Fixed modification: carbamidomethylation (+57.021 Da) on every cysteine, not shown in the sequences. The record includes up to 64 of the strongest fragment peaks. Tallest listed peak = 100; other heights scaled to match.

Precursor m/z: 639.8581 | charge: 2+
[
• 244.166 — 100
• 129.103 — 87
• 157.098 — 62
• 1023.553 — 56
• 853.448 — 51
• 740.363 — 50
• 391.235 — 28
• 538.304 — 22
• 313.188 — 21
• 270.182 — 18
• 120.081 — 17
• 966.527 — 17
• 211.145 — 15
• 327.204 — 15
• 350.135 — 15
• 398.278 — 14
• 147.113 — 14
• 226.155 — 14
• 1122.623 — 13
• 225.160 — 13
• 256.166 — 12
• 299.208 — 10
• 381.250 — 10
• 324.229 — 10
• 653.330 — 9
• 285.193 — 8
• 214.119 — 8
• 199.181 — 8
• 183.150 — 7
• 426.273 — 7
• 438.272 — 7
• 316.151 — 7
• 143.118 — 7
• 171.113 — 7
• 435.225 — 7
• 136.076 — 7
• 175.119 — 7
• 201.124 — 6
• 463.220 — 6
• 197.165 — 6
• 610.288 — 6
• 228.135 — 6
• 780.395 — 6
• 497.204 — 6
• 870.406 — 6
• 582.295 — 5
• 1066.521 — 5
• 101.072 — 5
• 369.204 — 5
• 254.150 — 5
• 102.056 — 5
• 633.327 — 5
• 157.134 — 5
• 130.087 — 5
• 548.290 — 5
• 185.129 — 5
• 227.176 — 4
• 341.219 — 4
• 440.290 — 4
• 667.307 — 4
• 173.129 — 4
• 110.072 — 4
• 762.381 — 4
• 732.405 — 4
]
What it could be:
- GVVGLLSDFFPK | secure, 99%
Cleavages seen: 10 of 11 | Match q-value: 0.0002 | Protein's organism: Streptomyces rimosus | Neutral mass: 1277.702 Da
Annotated peaks:
[
• 244.166 — 100 "y_2"
• 129.103 — 87 "a_2"
• 157.098 — 62 "b_2"
• 1023.553 — 56 "y_9"
• 853.448 — 51 "y_7"
• 740.363 — 50 "y_6"
• 391.235 — 28 "y_3"
• 538.304 — 22 "y_4"
• 313.188 — 21 "b_4"
• 270.182 — 18 "int(VGL)"
• 120.081 — 17 "imm(F)"
• 966.527 — 17 "y_8"
• 211.145 — 15 "none"
• 327.204 — 15 "none"
• 350.135 — 15 "int(SDF)"
• 398.278 — 14 "a_5"
• 147.113 — 14 "y_1"
• 226.155 — 14 "y_2-H2O"
• 1122.623 — 13 "y_10"
• 225.160 — 13 "none"
• 256.166 — 12 "b_3"
• 299.208 — 10 "none"
• 381.250 — 10 "none"
• 324.229 — 10 "none"
• 653.330 — 9 "y_5"
• 285.193 — 8 "a_4"
• 214.119 — 8 "none"
• 199.181 — 8 "int(LL-CO)"
• 183.150 — 7 "none"
• 426.273 — 7 "b_5"
• 438.272 — 7 "none"
• 316.151 — 7 "int(LSD)"
• 143.118 — 7 "int(GL-CO)"
• 171.113 — 7 "int(GL)"
• 435.225 — 7 "none"
• 136.076 — 7 "none"
• 175.119 — 7 "none"
• 201.124 — 6 "int(LS)"
• 463.220 — 6 "int(LSDF)"
• 197.165 — 6 "none"
• 610.288 — 6 "none"
• 228.135 — 6 "none"
• 780.395 — 6 "none"
• 497.204 — 6 "int(SDFF)"
• 870.406 — 6 "none"
• 582.295 — 5 "none"
• 1066.521 — 5 "none"
• 101.072 — 5 "none"
• 369.204 — 5 "none"
• 254.150 — 5 "none"
• 102.056 — 5 "none"
• 633.327 — 5 "none"
• 157.134 — 5 "none"
• 130.087 — 5 "y_1-NH3"
• 548.290 — 5 "none"
• 185.129 — 5 "none"
• 227.176 — 4 "int(LL)"
• 341.219 — 4 "none"
• 440.290 — 4 "none"
• 667.307 — 4 "none"
• 173.129 — 4 "int(LS-CO)"
• 110.072 — 4 "none"
• 762.381 — 4 "none"
• 732.405 — 4 "none"
]

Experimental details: Material from Streptomyces rimosus subsp. rimosus was analysed. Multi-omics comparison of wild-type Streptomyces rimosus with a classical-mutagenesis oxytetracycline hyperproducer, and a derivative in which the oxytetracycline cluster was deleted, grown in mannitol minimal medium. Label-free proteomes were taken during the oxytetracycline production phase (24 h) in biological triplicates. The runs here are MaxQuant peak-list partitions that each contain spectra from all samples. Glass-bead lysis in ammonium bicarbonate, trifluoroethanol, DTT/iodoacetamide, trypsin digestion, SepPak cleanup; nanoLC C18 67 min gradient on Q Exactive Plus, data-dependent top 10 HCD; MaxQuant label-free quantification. Proteins were digested with trypsin. Where isotope peaks gave a fragment's charge, it was converted to its singly charged m/z.